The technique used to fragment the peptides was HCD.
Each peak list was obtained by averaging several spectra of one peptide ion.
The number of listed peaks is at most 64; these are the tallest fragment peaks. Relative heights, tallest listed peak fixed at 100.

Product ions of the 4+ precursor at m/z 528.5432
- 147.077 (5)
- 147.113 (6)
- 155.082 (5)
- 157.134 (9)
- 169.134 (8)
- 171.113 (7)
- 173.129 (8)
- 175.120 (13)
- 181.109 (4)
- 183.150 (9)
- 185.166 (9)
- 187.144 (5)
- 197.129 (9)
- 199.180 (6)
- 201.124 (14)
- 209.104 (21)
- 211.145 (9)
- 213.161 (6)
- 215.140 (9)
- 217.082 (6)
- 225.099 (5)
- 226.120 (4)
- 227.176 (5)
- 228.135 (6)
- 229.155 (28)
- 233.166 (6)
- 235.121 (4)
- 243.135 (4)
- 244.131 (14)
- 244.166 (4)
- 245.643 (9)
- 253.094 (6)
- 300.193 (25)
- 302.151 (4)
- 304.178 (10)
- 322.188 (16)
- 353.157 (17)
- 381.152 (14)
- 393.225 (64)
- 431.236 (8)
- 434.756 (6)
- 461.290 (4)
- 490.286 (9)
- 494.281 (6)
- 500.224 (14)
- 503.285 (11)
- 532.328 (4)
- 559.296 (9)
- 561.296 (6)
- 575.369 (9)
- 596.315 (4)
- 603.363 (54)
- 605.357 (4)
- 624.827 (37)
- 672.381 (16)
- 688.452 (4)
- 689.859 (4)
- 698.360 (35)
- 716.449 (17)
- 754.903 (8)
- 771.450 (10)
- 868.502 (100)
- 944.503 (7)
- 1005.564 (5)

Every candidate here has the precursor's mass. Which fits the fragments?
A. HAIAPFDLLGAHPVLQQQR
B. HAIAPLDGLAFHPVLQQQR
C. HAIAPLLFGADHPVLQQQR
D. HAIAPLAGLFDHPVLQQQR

Option C.

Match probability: 99%
Assignments: 169.134 (internal-PV-CO), 175.120 (y1), 181.109 (a2), 183.150 (internal-PL-CO), 185.166 (internal-VL-CO), 197.129 (internal-PV), 199.180 (internal-LL-CO), 209.104 (b2), 211.145 (internal-PL), 213.161 (internal-VL), 225.099 (internal-DH-CO), 227.176 (internal-LL), 235.121 (internal-HP), 245.643 (b5(2+)), 253.094 (internal-DH), 304.178 (b3-H2O), 322.188 (b3), 381.152 (internal-GADH), 393.225 (b4), 431.236 (y3), 434.756 (y7(2+)), 494.281 (y18(4+)), 503.285 (y8(2+)), 559.296 (y4), 575.369 (a6), 596.315 (y10(2+)), 603.363 (b6), 624.827 (y11(2+)), 672.381 (y5), 688.452 (a7), 698.360 (y12(2+)), 716.449 (b7), 754.903 (y13(2+)), 771.450 (y6), 868.502 (y7), 1005.564 (y8)